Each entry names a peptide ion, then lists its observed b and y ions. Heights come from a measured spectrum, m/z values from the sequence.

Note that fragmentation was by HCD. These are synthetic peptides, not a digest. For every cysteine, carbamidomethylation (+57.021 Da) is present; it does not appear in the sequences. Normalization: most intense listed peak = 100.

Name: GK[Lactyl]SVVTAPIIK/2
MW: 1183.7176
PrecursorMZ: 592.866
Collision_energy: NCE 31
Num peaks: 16
147.113 100 y1
258.145 31 b2
260.197 52 y2
345.177 10 b3
358.203 5 b7(2+)
373.281 1 y3
444.245 11 b4
464.297 1 y9(2+)
470.334 9 y4
541.371 1 y5
564.355 1 y10(2+)
642.419 9 y6
715.398 1 b7
741.487 12 y7
840.555 8 y8
927.587 12 y9

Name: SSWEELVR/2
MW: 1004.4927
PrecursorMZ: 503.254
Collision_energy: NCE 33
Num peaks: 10
175.071 12 b2
175.119 39 y1
274.187 12 y2
361.151 3 b3
387.271 20 y3
416.222 4 y6(2+)
516.314 58 y4
645.357 100 y5
831.436 55 y6
918.468 4 y7

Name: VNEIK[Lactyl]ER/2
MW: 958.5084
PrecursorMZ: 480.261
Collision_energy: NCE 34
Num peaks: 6
175.119 100 y1
214.119 46 b2
304.162 12 y2
504.278 49 y3
617.362 77 y4
746.404 11 y5

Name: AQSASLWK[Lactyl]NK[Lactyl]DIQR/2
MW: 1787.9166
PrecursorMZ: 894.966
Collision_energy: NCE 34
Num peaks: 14
175.119 100 y1
200.103 25 b2
287.135 11 b3
303.178 18 y2
358.172 7 b4
416.262 25 y3
531.289 21 y4
731.405 16 y5
845.448 49 y6
1045.564 65 y7
1231.643 86 y8
1431.759 35 y10
1502.796 12 y11
1589.828 25 y12

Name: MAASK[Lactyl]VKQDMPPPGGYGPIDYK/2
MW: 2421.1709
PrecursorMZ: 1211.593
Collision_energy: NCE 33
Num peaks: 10
147.113 6 y1
310.176 13 y2
425.203 9 y3
692.361 25 y6
855.425 11 y7
1066.520 21 y10
1163.573 39 y11
1260.626 100 y12
1391.666 12 y13
1506.693 6 y14

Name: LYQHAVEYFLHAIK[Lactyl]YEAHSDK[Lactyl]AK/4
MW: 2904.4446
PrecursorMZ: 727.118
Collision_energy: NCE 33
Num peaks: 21
147.113 98 y1
218.150 46 y2
277.155 50 b2
379.196 44 y6(2+)
418.266 55 y3
620.325 97 y5
701.351 36 b11(2+)
712.378 41 b6
717.367 42 y11(2+)
736.870 34 b12(2+)
752.886 76 y12(2+)
757.384 59 y6
821.415 39 y13(2+)
828.421 81 y7
834.420 100 y20(3+)
877.957 48 y14(2+)
893.470 40 b14(2+)
1004.484 79 b8
1151.552 49 b9
1182.597 39 y19(2+)
1320.643 66 y10

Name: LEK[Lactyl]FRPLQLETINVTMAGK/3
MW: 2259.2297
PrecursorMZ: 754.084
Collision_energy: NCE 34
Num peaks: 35
147.113 18 y1
204.134 46 y2
243.134 61 b2
275.171 55 y3
373.713 8 b5(2+)
406.212 46 y4
422.240 11 b6(2+)
443.250 47 b3
478.782 8 b7(2+)
507.260 84 y5
542.811 67 b8(2+)
590.318 3 b4
599.353 19 b9(2+)
606.328 35 y6
663.874 9 b10(2+)
720.371 100 y7
746.420 35 b5
833.455 38 y8
835.967 11 y15(2+)
843.472 22 b6
877.496 4 b14(2+)
909.501 37 y16(2+)
934.503 71 y9
956.556 40 b7
1009.559 48 y17(2+)
1063.545 46 y10
1074.080 30 y18(2+)
1084.615 94 b8
1176.629 33 y11
1197.699 21 b9
1304.688 3 y12
1326.742 24 b10
1427.789 16 b11
1514.825 5 y14
1540.873 4 b12

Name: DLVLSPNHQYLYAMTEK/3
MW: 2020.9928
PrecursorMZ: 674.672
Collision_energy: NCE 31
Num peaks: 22
147.113 49 y1
229.118 63 b2
276.155 7 y2
328.187 21 b3
377.203 3 y3
441.271 2 b4
508.244 6 y4
579.281 12 y5
584.293 1 b10(2+)
625.356 13 b6
642.308 7 y10(2+)
699.330 2 y11(2+)
739.398 4 b7
742.344 1 y6
747.856 1 y12(2+)
791.372 11 y13(2+)
823.406 100 b14(2+)
847.914 9 y14(2+)
855.428 7 y7
897.448 4 y15(2+)
1004.516 1 b9
1018.491 11 y8

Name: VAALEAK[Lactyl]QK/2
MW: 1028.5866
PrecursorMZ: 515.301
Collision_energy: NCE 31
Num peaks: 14
147.113 28 y1
171.113 100 b2
242.150 42 b3
275.171 23 y2
338.187 4 y5(2+)
355.234 3 b4
394.729 5 y6(2+)
475.287 17 y3
484.277 1 b5
546.325 39 y4
675.367 67 y5
788.451 35 y6
859.488 92 y7
930.525 35 y8

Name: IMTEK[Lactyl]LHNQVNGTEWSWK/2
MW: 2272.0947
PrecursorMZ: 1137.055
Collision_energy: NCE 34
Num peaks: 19
147.113 61 y1
245.132 30 b2
333.192 96 y2
346.180 19 b3
420.224 100 y3
606.303 77 y4
675.338 45 b5
735.346 33 y5
788.422 31 b6
893.415 24 y7
925.481 40 b7
1007.458 48 y8
1039.524 69 b8
1106.526 46 y9
1167.583 55 b9
1234.585 25 y10
1266.651 33 b10
1348.628 52 y11
1485.687 60 y12

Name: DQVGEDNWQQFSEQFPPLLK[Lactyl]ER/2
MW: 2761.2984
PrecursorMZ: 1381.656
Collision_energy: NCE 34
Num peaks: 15
175.119 20 y1
244.093 15 b2
304.162 8 y2
504.278 15 y3
617.362 17 y4
827.499 15 y6
924.551 100 y7
944.374 6 b8
1071.620 20 y8
1199.678 13 y9
1328.721 9 y10
1415.753 20 y11
1562.821 14 y12
1690.880 13 y13
1818.938 8 y14

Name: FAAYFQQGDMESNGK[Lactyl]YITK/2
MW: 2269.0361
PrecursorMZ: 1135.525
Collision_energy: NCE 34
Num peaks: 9
147.113 17 y1
219.113 93 b2
248.160 55 y2
290.150 100 b3
361.245 23 y3
453.213 28 b4
524.308 30 y4
724.424 14 y5
781.445 59 y6